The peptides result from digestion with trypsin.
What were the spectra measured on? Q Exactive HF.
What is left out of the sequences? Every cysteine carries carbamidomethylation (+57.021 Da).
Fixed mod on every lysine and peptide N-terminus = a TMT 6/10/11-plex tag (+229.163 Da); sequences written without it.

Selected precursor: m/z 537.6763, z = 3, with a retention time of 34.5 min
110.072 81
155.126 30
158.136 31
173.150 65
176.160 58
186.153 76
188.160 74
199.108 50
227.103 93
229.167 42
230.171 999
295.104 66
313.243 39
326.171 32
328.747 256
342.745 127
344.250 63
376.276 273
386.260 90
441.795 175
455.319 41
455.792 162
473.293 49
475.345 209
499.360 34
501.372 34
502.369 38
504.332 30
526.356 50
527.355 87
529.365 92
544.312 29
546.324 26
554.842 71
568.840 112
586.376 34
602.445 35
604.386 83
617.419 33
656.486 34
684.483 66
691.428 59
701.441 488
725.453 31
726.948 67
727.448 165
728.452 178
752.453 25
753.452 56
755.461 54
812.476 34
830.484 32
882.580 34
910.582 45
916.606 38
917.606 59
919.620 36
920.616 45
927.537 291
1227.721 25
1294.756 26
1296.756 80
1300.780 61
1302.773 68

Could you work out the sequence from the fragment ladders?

Precursor m/z 537.6763, charge 3+, neutral mass 1610.007 Da.

In the y series, reading runs from the C-terminus and begins at water plus a proton (19.018):
y1 376.276: +357.258 = K(+229.16)
y2 475.345: +99.069 = V
y3 604.386: +129.041 = E
y4 701.441: +97.055 = P
y5 830.484: +129.043 = E
y6 927.537: +97.053 = P
The whole peptide (MH+) lies 683.48 above the last y ion, matching a gap that could be K(+229.16) + P, after taking off the terminal +229.16

Reading from the N-terminal end, the b series starts at a proton (1.007):
b2 684.483: +683.476 = a gap that could be K(+229.16) + P, after taking off the terminal +229.16
b4 910.582: +226.099 = a gap that could be E + P

Together the steps give [683.476]PEPEVK, with each open stretch written as its mass.

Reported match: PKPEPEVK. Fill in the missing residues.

(+229.16)-PK(+229.16) weighs 683.474, for the gap of 683.476.
Whole peptide: calculated 1610.001 Da, measured 1610.007.

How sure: 0.99
What each peak is: 230.171 -> tag ion; 701.441 -> y4; 927.537 -> y6; 376.276 -> y1; 475.345 -> y2; 455.792 -> b4²⁺; 342.745 -> b2²⁺; 568.840 -> b6²⁺; 604.386 -> y3; 684.483 -> b2; 910.582 -> b4; 656.486 -> a2; 586.376 -> y3-H2O; 812.476 -> y5-H2O; 882.580 -> a4; 830.484 -> y5; 326.171 -> internal-PEV